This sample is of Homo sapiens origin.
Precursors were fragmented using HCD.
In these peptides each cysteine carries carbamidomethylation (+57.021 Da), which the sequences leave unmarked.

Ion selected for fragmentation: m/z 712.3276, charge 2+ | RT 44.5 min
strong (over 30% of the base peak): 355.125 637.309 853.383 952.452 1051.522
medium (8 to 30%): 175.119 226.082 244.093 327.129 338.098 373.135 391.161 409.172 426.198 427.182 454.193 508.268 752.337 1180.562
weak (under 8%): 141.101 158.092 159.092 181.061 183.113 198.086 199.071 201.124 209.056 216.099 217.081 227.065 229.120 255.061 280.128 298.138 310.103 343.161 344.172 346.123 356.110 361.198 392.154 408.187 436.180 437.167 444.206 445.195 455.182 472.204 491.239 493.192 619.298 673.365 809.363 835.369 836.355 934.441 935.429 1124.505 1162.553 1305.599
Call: ENEVVTDEFWR
P(correct): 99%
Error: -0.6 ppm; Share of listed intensity explained: 81%; Protein: Vitamin K-dependent protein Z (PROZ, P22891); Stretches of unproven order: E1-N2
Fragment assignments: 158.092 y1-NH3, 159.092 imm(W), 175.119 y1, 183.113 int VT-H2O, 199.071 int TD-H2O, 201.124 int VT, 216.099 a2, 217.081 int TD, 226.082 b2-H2O, 227.065 b2-NH3, 229.120 int EV, 244.093 b2, 343.161 int NEV, 344.172 y2-NH3, 346.123 int TDE, 355.125 b3-H2O, 356.110 b3-NH3, 361.198 y2, 373.135 b3, 444.206 a4, 445.195 int VTDE, 454.193 b4-H2O, 455.182 b4-NH3, 472.204 b4, 491.239 y3-NH3, 493.192 int TDEF, 508.268 y3, 619.298 y4-H2O, 637.309 y4, 752.337 y5, 835.369 y6-H2O, 836.355 y6-NH3, 853.383 y6, 934.441 y7-H2O, 935.429 y7-NH3, 952.452 y7, 1051.522 y8, 1162.553 y9-H2O, 1180.562 y9